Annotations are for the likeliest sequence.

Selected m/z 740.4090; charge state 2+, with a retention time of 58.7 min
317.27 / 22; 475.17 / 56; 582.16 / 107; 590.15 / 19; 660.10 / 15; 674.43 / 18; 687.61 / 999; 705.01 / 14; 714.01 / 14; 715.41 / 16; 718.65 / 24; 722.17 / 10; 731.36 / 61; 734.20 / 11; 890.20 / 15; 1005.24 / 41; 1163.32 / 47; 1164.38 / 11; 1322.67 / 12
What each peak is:
mz,ion
317.27,b1
475.17,y2
582.16,y8(2+)
590.15,y3
731.36,prec-H2O(2+)
890.20,b6
1005.24,b7
1163.32,y8
1164.38,y8+i
Peptide call: (+229.16)-SPPYTDDVK(+229.16)
Estimated confidence: 99%
Alternative assignments: none close
Mods: a TMT 6/10/11-plex tag on the N-terminus and a TMT 6/10/11-plex tag on K9; Calculated monoisotopic mass: 1478.8023 Da; Cleavages seen: 3 of 8; From protein: Zinc finger SWIM domain-containing protein 8 (Zswim8, Q3UHH1); Position in protein: 1688-1696; Order not shown by the fragments: P2-D6, V8-K9

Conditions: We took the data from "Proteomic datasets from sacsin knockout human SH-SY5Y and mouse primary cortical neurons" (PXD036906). organism=Mus musculus. Lysates acetone precipitated, reduced, alkylated, trypsin digested, TMT labelled and mixed, high pH reversed-phase fractionated into 24 concatenated fractions; nanoLC C18 on Orbitrap Fusion Lumos in SPS-MS3 mode. The protease here was trypsin. The method of fragmentation was CID. Fragment m/z values are accurate only to about 0.5.